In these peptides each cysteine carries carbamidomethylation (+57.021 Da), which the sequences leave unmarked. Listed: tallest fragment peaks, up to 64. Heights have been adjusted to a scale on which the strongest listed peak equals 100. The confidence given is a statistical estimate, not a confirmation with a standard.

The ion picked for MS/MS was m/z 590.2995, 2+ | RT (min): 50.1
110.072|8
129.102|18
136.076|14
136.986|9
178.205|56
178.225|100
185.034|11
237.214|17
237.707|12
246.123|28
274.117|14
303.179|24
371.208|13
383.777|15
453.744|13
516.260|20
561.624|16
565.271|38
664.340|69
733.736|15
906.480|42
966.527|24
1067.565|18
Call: SWK[GG]VFNER (prob. 90%)
Monoisotopic mass: 1178.5833 Da
Precursor mass error: +1.0 ppm
Explained intensity: 38%
Cleavages seen: 3 of 7
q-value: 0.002
Source protein: Protein MIX23 (MIX23, Q4VC31)
Species: Homo sapiens
Observed mass: 1178.584 Da
Residues whose order the peaks leave open: S1-W2, F5-R8
What each peak is: 565.271 [y4], 664.340 [y5], 906.480 [y6], 453.744 [y6^2], 274.117 [b2], 516.260 [b3], 246.123 [a2]

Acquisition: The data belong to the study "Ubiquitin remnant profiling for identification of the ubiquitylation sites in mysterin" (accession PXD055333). The sample is from Homo sapiens. Sample conditions: strain: HEK293T; material: cells; genotype: mysterin RING finger and RZ finger mutant (H4014N/H4509A) overexpression; extract: K-ε-GG ubiquitin remnant peptide enrichment. Digestion enzyme: trypsin. Tandem mass spectra were obtained on Orbitrap Fusion Lumos by means of HCD fragmentation.